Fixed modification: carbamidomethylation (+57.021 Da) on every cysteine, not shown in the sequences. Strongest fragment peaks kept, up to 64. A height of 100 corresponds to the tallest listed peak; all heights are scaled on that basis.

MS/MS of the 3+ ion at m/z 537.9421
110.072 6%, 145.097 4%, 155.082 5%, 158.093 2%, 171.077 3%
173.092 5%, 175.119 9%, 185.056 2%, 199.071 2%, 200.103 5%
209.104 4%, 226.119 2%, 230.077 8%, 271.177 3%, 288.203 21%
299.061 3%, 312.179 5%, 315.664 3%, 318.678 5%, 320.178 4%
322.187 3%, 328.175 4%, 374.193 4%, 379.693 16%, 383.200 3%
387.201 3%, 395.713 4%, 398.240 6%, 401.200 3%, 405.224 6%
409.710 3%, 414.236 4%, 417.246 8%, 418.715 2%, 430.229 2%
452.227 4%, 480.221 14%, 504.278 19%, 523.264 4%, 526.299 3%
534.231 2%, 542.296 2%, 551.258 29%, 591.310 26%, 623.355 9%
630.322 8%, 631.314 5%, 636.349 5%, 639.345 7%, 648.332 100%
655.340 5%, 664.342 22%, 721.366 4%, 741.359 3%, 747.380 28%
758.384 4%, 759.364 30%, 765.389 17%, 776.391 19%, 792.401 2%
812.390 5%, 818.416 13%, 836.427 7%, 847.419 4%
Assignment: DNIHALTAQGSSELR
Confidence in the match: 0.99
Alternative assignments: none found
Modified residues: none; Molecular formula: C66H110N22O25; Monoisotopic mass: 1610.8012 Da; Precursor mass error: +2.0 ppm; Matched intensity: 82%; Backbone bonds with an ion: 12 of 14; Protein match: Ficolin-1 (FCN1, O00602); Order taken from the database: D1-N2, I3-H4
Peak annotations:
ion	m/z
Imm-H	110.072
internal TA-28	145.097
internal TA-18	155.082
y1-17	158.093
internal TA	173.092
y1	175.119
internal AQ	200.103
internal HA	209.104
b2	230.077
y2-17	271.177
y2	288.203
y6-18(2+)	315.664
internal IHA	322.187
b7-18(2+)	374.193
y7-18(2+)	379.693
b7(2+)	383.200
b8-18(2+)	409.710
internal LTAQ	414.236
y3	417.246
b8(2+)	418.715
a4	452.227
b4	480.221
y4	504.278
a5	523.264
b5-17	534.231
b5	551.258
y5	591.310
y6-18	630.322
a6	636.349
y6	648.332
b6	664.342
b7-18	747.380
y7-18	758.384
y7-17	759.364
b7	765.389
y7	776.391
b8-18	818.416
b8	836.427

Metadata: Taxon: Homo sapiens. Fragmentation was done with HCD.